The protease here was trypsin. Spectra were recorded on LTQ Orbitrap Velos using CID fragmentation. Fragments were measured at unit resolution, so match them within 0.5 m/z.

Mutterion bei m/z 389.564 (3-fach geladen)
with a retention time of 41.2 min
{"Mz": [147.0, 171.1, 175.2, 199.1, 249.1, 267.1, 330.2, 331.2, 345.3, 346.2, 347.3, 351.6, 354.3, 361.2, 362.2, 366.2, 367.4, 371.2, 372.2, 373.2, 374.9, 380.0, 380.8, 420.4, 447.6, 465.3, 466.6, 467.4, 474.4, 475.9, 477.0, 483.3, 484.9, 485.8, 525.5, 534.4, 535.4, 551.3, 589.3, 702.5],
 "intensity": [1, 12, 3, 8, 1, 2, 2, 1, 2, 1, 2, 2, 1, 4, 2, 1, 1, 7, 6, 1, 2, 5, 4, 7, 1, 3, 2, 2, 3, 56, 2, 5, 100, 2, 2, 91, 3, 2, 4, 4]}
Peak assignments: 171.1: a2+, 199.1: b2+, 347.3: b6++, 361.2: y3+, 420.4: y7++, 465.3: b4+, 474.4: y4+, 475.9: y8-H2O++, 484.9: y8++, 534.4: y9++, 589.3: y5+, 702.5: y6+
Matches: {"VVEHIDLTLK": "very high"}
Modified residues: none; Formula: C53H91N13O16; Backbone bonds with an ion: 7 of 9; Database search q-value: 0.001; Observed mass: 1165.670 Da